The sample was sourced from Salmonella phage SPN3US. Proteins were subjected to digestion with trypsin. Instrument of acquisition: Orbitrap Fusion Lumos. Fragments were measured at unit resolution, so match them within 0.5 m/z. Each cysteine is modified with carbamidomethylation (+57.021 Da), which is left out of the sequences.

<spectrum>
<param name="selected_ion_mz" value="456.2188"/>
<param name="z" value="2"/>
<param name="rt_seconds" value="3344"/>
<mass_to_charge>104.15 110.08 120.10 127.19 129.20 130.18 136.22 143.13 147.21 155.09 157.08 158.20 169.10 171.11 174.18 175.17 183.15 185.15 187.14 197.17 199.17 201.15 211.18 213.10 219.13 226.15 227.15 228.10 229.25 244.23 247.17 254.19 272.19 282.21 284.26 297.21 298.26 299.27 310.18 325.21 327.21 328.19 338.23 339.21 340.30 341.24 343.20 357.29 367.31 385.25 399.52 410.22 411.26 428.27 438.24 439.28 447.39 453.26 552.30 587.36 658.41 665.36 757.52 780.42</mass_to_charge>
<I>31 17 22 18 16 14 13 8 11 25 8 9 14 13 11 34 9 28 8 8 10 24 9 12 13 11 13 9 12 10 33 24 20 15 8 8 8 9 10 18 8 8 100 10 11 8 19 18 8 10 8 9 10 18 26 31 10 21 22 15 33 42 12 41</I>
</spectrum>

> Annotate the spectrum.
175.17: y(1) +R, 338.23: y(2) +Y, 453.26: y(3) +D, 552.30: y(4) +V, 665.36: y(5) +L, 780.42: y(6) +D, 247.17: b(2) +MD, 219.13: a(2), 447.39: parent-H2O++, 136.22: immonium Y

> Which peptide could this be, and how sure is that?
1) MDLVDYR [99%]

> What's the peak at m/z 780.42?
Peak at m/z 780.42, assigned y(6): the last 6 residues (DLVDYR), charge 1+.

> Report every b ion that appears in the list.
b2.

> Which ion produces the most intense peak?
m/z 338.23 = y(2); the last 2 residues (YR), charge 1+.